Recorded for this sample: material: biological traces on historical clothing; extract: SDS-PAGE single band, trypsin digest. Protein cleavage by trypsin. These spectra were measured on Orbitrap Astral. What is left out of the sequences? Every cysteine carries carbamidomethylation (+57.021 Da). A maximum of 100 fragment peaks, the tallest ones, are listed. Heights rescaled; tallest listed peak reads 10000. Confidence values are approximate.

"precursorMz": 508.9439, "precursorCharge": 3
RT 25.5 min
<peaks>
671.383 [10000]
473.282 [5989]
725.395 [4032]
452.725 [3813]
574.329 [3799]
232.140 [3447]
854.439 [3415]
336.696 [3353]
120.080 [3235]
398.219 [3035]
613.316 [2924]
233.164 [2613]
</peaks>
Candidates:
1. FIHVDIEPTQIGR | 99%
Order not shown by the fragments: F1-H3, V4-I6, Q10-I11, G12-R13
Ion assignments: imm. F (120.080) | y2 (232.140) | a2 (233.164) | b3 (398.219) | y4 (473.282) | y5 (574.329) | y6 (671.383) | b6 (725.395) | b7 (854.439)